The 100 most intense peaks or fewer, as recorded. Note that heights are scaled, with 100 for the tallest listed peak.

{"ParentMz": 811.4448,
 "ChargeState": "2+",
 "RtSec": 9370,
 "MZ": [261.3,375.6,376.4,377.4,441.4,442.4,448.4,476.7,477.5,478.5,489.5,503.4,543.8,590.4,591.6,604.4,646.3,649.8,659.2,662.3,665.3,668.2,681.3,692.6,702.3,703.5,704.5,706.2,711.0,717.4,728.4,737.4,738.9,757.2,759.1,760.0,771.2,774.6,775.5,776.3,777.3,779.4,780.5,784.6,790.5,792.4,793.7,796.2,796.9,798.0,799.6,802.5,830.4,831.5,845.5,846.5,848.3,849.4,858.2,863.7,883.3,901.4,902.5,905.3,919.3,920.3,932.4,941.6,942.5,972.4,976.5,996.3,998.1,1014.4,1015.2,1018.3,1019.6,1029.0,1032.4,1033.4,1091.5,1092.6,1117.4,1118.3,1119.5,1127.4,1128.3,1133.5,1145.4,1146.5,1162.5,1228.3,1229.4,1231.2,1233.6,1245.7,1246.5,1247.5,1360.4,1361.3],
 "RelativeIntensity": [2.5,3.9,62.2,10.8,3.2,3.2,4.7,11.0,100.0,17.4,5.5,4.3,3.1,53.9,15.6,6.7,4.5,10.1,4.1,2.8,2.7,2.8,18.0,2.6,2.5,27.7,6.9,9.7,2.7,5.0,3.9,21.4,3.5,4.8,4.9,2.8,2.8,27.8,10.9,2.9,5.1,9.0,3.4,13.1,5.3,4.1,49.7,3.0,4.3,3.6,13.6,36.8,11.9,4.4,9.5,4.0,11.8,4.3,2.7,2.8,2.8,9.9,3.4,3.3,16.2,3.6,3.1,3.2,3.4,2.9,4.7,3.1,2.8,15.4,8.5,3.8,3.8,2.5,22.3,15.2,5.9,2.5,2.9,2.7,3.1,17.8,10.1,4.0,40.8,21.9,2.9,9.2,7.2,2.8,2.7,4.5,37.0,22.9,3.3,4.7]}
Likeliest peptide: TWTAADMAALITK(tmt)
Chance of being right: 99%
Theoretical neutral mass: 1620.8748 Da
Share of listed intensity explained: 62%
Cleavages seen: 10 of 12
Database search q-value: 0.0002
Peak annotations:
376.4  y1
377.4  y1 isotope
477.5  y2
478.5  y2 isotope
590.4  y3
646.3  b6
703.5  y4
704.5  y4 isotope
774.6  y5
775.5  y5 isotope
777.3  b7
802.5  parent-H2O++
830.4  b8-H2O
831.5  b8-H2O isotope
845.5  y6
846.5  y6 isotope
848.3  b8
849.4  b8 isotope
901.4  b9-H2O
902.5  b9-H2O isotope
919.3  b9
920.3  b9 isotope
976.5  y7
1014.4  b10-H2O
1015.2  b10-H2O isotope
1032.4  b10
1033.4  b10 isotope
1091.5  y8
1092.6  y8 isotope
1145.4  b11
1146.5  b11 isotope
1162.5  y9
1233.6  y10
1246.5  b12
1247.5  b12 isotope

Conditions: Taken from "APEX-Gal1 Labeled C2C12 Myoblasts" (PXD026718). Taxonomy: Mus musculus. Conditions of this sample: strain: C2C12; material: myoblast cells; treatment: APEX-galectin-1 proximity labeling; extract: streptavidin enrichment of biotinylated proteins. Protease: trypsin. Acquisition: CID on Orbitrap Fusion. Fragment tolerance: 0.5 m/z.